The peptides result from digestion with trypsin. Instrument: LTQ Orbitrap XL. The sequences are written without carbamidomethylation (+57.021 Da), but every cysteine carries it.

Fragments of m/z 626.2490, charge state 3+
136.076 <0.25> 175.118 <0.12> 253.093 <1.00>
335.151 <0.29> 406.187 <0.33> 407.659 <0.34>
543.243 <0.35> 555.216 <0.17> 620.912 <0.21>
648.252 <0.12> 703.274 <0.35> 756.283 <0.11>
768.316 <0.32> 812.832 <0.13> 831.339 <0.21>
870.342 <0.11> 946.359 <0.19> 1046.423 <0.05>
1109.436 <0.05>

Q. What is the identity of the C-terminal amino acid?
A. R, arginine.

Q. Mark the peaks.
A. 175.12 y1, 335.15 y2, 406.19 y3, 543.24 y4, 703.27 y5, 831.34 y6, 946.36 y7, 1109.44 y8, 555.22 y8++, 648.25 y10++, 756.28 y12++, 812.83 y13++, 870.34 y14++, 253.09 b2, 768.32 b7, 1046.42 b9, 407.66 y6-NH3++, 136.08 immonium Y

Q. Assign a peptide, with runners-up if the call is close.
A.
1) HDLSEGEYDQCHACR, probability 0.99

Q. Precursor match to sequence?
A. Expected m/z 626.2494; deviation -0.7 ppm.

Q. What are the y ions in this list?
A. y1, y2, y3, y4, y5, y6, y7, y8, y10, y12, y13 and y14.

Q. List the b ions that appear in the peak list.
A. b2, b7 and b9.